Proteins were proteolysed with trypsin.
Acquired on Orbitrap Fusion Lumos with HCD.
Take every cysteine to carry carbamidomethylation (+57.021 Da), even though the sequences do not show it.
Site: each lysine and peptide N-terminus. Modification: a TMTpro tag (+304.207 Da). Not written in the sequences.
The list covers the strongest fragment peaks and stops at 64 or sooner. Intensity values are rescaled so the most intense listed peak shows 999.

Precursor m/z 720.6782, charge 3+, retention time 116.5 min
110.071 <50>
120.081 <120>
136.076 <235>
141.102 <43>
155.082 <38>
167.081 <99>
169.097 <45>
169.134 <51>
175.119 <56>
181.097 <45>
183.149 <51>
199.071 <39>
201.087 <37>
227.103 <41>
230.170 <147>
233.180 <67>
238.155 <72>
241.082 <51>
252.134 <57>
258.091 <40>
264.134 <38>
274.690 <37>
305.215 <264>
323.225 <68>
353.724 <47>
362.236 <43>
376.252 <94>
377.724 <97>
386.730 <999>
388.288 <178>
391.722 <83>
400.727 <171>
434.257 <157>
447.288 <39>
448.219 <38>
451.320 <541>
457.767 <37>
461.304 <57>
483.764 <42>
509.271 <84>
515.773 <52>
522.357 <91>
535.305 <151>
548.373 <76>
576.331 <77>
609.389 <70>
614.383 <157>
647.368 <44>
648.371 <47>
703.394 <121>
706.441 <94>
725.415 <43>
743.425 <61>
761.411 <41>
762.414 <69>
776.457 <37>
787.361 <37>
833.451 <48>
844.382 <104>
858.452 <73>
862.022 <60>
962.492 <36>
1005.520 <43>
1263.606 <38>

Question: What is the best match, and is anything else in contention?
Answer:
* ETVS[+79.9663]PPCFDEYK (high)

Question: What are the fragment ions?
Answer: immonium F (120.081) | immonium Y (136.076) | cleaved tag (305.215) | b1 (434.257) | y1 (451.320) | b2 (535.305) | y2 (614.383) | b4-H3PO4 (703.394) | y3-H2O (725.415) | y3 (743.425) | y4 (858.452) | y5 (1005.520)

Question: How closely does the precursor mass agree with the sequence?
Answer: The m/z calculates to 720.6787, so the error is -0.7 ppm.

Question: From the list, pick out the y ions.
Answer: y1, y2, y3, y4 and y5.

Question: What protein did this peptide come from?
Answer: PR domain zinc finger protein 2 (PRDM2, Q13029), residues 793 to 804.